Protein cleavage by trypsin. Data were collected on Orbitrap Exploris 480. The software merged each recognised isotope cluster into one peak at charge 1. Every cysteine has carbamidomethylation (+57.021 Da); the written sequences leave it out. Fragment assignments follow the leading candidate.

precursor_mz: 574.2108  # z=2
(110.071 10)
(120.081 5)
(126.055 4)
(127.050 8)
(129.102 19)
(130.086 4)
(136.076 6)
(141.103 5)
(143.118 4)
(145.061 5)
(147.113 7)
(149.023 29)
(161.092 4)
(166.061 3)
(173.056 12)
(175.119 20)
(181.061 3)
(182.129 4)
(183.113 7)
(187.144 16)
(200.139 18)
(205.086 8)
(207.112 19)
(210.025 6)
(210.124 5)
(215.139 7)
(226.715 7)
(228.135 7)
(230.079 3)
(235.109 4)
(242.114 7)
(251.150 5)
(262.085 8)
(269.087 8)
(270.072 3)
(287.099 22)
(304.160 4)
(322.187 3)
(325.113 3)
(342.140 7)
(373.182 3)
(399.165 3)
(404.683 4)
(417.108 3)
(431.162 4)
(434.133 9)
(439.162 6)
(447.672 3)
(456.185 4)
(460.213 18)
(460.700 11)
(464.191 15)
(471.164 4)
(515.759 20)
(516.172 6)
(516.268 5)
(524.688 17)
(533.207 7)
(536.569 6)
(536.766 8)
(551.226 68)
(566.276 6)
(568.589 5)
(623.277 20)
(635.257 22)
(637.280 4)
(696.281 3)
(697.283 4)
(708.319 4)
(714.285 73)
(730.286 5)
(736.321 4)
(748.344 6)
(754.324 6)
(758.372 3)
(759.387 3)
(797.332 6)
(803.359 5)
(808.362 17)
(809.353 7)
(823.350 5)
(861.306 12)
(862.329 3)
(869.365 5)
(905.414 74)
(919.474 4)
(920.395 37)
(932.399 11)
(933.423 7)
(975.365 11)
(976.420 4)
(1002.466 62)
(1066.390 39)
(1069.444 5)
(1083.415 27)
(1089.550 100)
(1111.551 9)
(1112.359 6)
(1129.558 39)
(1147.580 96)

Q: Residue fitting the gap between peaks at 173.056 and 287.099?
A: The gap amounts to 114.043; the matching residue is asparagine (N) at residue mass 114.043.

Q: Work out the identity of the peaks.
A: {"136.076": "imm Y", "145.061": "a2", "173.056": "b2", "175.119": "y1", "269.087": "b3-H2O", "270.072": "b3-NH3", "287.099": "b3", "304.160": "y2", "399.165": "y6-CH4SO 2+", "417.108": "b4-NH3", "431.162": "y6 2+", "434.133": "b4", "464.191": "y3", "533.207": "y4-H2O", "551.226": "y4", "696.281": "y5-H2O", "714.285": "y5", "975.365": "y7"}

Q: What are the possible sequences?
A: GDNM(+15.99)YSCER, probability 99%